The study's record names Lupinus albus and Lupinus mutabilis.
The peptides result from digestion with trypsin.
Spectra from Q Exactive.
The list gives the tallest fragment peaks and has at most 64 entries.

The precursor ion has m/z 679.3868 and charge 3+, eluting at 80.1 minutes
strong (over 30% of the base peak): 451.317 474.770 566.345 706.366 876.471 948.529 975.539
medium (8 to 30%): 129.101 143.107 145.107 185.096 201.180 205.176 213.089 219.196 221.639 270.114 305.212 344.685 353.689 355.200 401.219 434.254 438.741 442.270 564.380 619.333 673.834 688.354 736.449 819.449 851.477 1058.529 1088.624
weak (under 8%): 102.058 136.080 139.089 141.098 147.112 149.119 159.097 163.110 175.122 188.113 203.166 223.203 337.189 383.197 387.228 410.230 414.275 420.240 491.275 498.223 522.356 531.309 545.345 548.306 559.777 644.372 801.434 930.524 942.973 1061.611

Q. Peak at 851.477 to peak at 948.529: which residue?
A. The two peaks differ by 97.052; this matches proline (P), residue mass 97.053.

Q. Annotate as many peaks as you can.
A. {"451.317": "y1", "566.345": "y2", "736.449": "y4", "851.477": "y5", "948.529": "y6", "474.770": "y6^2", "1061.611": "y7", "531.309": "y7^2", "434.254": "b1", "491.275": "b2", "619.333": "b3", "706.366": "b4", "819.449": "b5", "876.471": "b6", "975.539": "b7", "1088.624": "b8", "930.524": "y6-H2O", "688.354": "b4-H2O", "801.434": "b5-H2O", "305.212": "whole tag"}

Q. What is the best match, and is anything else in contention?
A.
1. (itraq8)-EGQSIGVIPDGIDK(itraq8) (99%)

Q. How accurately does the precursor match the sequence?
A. Computed m/z 679.3876, giving -1.2 ppm error.

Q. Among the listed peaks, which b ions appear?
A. b1, b2, b3, b4, b5, b6, b7 and b8.

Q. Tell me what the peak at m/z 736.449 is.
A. The signal at m/z 736.449 is annotated y4: the last 4 residues (GIDK), charge 1+.